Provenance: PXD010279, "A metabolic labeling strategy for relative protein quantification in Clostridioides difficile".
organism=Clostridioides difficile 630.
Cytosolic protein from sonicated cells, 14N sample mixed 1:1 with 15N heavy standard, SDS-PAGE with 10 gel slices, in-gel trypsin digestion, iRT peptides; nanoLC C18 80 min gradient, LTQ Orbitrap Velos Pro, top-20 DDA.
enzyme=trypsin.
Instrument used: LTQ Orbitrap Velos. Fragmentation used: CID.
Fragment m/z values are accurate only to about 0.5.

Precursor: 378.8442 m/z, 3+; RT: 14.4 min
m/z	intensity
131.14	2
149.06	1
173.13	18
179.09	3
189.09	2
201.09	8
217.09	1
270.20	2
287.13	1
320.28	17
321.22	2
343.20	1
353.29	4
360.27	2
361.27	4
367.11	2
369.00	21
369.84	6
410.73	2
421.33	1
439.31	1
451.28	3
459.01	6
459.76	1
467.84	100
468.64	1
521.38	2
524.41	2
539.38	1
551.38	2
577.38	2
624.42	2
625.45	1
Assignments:
353.29: y6++
467.84: y8++ +ND
201.09: b2 +SI
624.42: b6
173.13: a2
625.45: b6 iso1
Plausible peptides:
#1 SINDGHSYNK (99%)
Theoretical neutral mass: 1133.5102 Da | Precursor mass error: +0.5 ppm | Share of listed intensity explained: 59% | Bond coverage: 3 of 9 | From protein: M18 family aminopeptidase (CD630_03290, Q18D72) | Protein positions: 164-173 | Protein's organism: Clostridioides difficile | Order not fixed by the main ion series: S1-I2, N3-D4, G5-H6, S7-K10